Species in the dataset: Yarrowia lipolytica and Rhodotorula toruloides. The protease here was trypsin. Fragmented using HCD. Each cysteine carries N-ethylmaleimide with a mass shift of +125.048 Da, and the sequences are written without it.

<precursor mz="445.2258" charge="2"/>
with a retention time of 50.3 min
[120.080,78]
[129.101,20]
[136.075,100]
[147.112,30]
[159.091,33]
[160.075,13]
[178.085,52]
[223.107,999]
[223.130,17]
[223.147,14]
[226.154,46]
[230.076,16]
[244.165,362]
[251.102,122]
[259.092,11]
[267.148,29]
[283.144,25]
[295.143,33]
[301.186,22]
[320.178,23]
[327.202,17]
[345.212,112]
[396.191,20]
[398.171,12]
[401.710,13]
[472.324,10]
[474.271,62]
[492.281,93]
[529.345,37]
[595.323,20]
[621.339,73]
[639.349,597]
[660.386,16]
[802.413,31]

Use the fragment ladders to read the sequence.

Converting the precursor at m/z 445.2258 (2+) to neutral mass gives 888.437 Da.

Stepping through the y ions from the C-terminus, beginning from water plus a proton (19.018):
y1 147.112: +128.094 = K
y2 244.165: +97.053 = P
y3 345.212: +101.047 = T
y4 492.281: +147.069 = F
y5 639.349: +147.068 = F
y6 802.413: +163.064 = Y
From the end of the y ladder to the whole peptide (MH+): 87.03 = S

b series read N-terminus first; origin at a proton (1.007):
b2 251.102: +250.095 = a gap (could be S + Y, in either order)
b3 398.171: +147.069 = F

We match the spectrum to SYFFTPK, calculated mass 888.438 Da.

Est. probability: 0.99
Peak assignments:
Imm-F	120.08
y1-H2O	129.10
Imm-Y	136.08
y1	147.11
a2	223.11
y2-H2O	226.15
y2	244.17
b2	251.10
int FF-CO	267.15
int FF	295.14
y5++	320.18
y3-H2O	327.20
y3	345.21
int FFT	396.19
b3	398.17
y6++	401.71
y4-H2O	474.27
y4	492.28
y5-H2O	621.34
y5	639.35
y6	802.41